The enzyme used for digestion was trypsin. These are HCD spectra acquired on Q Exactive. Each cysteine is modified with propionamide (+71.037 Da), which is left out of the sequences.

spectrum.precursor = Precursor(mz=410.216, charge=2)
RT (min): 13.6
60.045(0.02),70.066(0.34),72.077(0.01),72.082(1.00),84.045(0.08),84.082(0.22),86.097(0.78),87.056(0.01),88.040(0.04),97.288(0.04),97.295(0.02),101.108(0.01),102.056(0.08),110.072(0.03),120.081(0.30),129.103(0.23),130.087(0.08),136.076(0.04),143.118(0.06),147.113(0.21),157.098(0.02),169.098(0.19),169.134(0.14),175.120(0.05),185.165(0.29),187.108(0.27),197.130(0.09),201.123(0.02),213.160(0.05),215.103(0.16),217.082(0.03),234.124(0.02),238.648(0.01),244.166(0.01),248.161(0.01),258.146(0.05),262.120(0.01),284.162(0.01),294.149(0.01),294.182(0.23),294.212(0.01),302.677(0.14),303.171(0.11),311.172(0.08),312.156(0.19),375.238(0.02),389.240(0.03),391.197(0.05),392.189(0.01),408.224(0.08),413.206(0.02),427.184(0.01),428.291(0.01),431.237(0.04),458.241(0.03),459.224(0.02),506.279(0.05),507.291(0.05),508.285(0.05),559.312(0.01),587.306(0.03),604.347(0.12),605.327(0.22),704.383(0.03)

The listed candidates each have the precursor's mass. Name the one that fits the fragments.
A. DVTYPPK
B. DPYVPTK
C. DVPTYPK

(C)
b and y ions matched to peaks: 5 for A, 2 for B and 8 for C.

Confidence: 90%
Peak identities: 70.066 imm. P, 72.082 imm. V, 84.082 imm. K-NH3, 88.040 a1, 101.108 imm. K, 129.103 y1-H2O, 130.087 y1-NH3, 136.076 imm. Y, 147.113 y1, 169.134 internal-VP-CO, 187.108 a2, 197.130 internal-VP, 215.103 b2, 244.166 y2, 284.162 a3, 294.149 b3-H2O, 303.171 y5^2, 312.156 b3, 413.206 b4, 459.224 internal-PTYP, 508.285 y4, 605.327 y5